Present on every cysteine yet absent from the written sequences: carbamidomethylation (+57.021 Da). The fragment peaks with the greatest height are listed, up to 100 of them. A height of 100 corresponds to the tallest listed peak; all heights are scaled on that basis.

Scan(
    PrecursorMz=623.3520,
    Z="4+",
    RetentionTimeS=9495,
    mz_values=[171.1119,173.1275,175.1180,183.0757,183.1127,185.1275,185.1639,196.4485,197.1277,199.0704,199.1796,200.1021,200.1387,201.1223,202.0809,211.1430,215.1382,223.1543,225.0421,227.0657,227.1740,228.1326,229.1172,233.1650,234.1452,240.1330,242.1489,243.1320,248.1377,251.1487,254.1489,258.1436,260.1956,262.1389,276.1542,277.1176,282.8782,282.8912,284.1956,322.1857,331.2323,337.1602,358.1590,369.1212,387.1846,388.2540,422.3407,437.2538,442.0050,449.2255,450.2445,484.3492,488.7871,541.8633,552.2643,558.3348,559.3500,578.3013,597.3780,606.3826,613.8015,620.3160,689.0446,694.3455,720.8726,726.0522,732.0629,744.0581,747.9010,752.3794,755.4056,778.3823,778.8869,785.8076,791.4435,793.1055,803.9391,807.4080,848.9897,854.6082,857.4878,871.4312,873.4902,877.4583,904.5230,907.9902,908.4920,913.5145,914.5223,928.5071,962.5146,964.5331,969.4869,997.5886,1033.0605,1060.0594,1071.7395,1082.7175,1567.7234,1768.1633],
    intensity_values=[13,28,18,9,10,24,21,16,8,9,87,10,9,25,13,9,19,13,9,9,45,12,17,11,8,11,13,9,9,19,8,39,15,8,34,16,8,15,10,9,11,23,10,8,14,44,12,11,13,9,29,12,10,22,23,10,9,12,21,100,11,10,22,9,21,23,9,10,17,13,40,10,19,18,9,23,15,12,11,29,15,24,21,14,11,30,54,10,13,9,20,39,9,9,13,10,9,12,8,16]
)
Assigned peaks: 276.1542 [y2+] | 552.2643 [y4+] | 752.3794 [y6+] | 962.5146 [y8+] | 803.9391 [y13++] | 907.9902 [y15++] | 964.5331 [y16++] | 1033.0605 [y17++] | 689.0446 [y17+++] | 755.4056 [y19+++] | 793.1055 [y20+++] | 227.1740 [b2+] | 997.5886 [b9+] | 913.5145 [b16++] | 258.1436 [y2-H2O+] | 387.1846 [y3-H2O+] | 904.5230 [b16-H2O++] | 199.1796 [a2+] | 322.1857 [internal HIA] | 337.1602 [internal AQH] | 450.2445 [internal LAQH] | 908.4920 [y15++ isotope]
Rank 1: LLAQHIAHLFIRDPLSIFEEK (0.99)
PTMs: none
Intensity explained: 34%
Bond coverage: 12 of 20
From protein: Glutamate--cysteine ligase (GCLC, A0A671YMG1)

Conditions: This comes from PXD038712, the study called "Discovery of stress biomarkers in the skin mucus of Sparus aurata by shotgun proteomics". Species of origin: Sparus aurata. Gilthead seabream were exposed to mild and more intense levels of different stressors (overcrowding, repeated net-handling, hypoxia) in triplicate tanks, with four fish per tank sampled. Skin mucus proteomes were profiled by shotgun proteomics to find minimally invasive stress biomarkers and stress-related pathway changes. Conditions of this sample: material: skin mucus; treatment: hypoxia. The protease here was trypsin. Run on Q Exactive.